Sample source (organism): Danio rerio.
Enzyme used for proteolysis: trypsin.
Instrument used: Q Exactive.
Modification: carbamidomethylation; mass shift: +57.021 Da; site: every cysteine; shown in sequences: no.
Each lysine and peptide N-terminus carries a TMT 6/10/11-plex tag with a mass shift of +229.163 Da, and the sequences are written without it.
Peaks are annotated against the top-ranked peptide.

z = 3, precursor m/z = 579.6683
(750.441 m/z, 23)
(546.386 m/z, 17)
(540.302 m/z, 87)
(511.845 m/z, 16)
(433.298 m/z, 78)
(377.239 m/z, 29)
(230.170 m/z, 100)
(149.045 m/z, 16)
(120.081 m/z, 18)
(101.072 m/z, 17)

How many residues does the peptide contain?
Residues: 11.

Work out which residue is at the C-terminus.
Lysine (K)

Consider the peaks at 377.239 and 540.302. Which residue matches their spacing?
The two peaks differ by 163.063; this matches tyrosine (Y), residue mass 163.063.

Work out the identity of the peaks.
y2 +GK 433.30
y3 +I 546.39
b1 +F 377.24
b2 +Y 540.30
b4 +PL 750.44
immonium Q 101.07
immonium F 120.08
intact tag 230.17

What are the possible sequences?
FYPLEPSQIGK 99%

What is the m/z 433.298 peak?
What appears at m/z 433.298 is y2, namely the last 2 residues (GK), charge 1+.

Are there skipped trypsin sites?
No missed cleavages.

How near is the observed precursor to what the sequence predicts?
Taking 579.6711 as the calculated m/z, the error equals -4.8 ppm.

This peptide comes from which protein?
D-dopachrome decarboxylase (ddt, Q6IQL4), residues 100 to 110.